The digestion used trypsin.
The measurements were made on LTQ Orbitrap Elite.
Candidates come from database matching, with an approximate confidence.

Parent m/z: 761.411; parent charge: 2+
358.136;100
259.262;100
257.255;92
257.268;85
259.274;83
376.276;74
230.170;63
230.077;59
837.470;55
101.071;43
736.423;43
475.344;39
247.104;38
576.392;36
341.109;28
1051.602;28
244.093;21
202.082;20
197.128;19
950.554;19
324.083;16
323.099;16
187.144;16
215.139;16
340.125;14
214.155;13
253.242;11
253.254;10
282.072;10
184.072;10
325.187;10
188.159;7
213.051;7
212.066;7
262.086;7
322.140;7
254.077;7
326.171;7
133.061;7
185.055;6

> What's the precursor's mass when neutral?
First m/z − 1.00728, then × 2: 1520.807 Da.

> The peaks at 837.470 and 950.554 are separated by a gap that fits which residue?
The spacing of 113.084 matches leucine or isoleucine (L/I), whose residue mass is 113.084.

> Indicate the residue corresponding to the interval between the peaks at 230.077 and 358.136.
Taking the difference yields 128.059, in agreement with glutamine (Q), residue mass 128.059.

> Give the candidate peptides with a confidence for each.
NDQITLTC[Carbamidomethyl]TVK[TMT6plex] (prob. 0.99)

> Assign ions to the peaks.
376.276 [y1] | 475.344 [y2] | 576.392 [y3] | 736.423 [y4] | 837.470 [y5] | 950.554 [y6] | 1051.602 [y7] | 230.077 [b2] | 358.136 [b3] | 212.066 [b2-18] | 213.051 [b2-17] | 340.125 [b3-18] | 341.109 [b3-17] | 202.082 [a2] | 187.144 [internal IT-28] | 197.128 [internal IT-18] | 215.139 [internal IT] | 244.093 [internal DQ] | 262.086 [internal TC[Carbamidomethyl]] | 101.071 [imm. Q] | 230.170 [tag ion]